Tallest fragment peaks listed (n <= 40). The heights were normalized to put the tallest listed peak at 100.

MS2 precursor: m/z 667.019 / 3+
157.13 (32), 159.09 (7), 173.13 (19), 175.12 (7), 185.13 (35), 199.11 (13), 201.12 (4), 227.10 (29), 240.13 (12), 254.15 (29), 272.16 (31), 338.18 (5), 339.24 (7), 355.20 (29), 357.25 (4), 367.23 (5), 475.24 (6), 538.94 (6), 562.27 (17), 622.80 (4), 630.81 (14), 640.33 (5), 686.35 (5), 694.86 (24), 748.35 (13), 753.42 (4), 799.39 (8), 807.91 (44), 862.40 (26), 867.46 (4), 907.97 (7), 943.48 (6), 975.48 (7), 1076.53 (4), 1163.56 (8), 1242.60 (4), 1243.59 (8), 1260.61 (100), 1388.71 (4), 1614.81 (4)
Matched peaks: a(2) at 157.13, imm W at 159.09, int. SL-CO at 173.13, y(1) at 175.12, b(2) at 185.13, int. PE-CO at 199.11, int. SL at 201.12, int. PE at 227.10, b(3)-H2O at 254.15, b(3) at 272.16, y(2) at 338.18, int. PEK at 355.20, b(4)-H2O at 367.23, y(3) at 475.24, y(4) at 562.27, y(10)^2+ at 630.81, int. PEKPST at 640.33, y(11)-NH3^2+ at 686.35, y(11)^2+ at 694.86, y(5) at 748.35, y(13)-NH3^2+ at 799.39, y(13)^2+ at 807.91, y(6) at 862.40, y(15)^2+ at 907.97, y(16)^2+ at 943.48, y(7) at 975.48, y(8) at 1076.53, y(9) at 1163.56, y(10)-H2O at 1242.60, y(10)-NH3 at 1243.59, y(10) at 1260.61, y(11) at 1388.71, y(13) at 1614.81
Best match: LASLPEKPSTINWSHYR (confident, 99%)
Theoretical neutral mass: 1998.0323 Da
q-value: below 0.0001
From protein: ATP synthase subunit d, mitochondrial (atp5pd, Q6PC77)
Residues: 42-58
Residues whose order the peaks leave open: P5-E6

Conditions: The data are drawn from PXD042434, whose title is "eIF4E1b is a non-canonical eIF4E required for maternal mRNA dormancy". Derived from Danio rerio. The peptides come from proteins digested with trypsin. The method of fragmentation was HCD.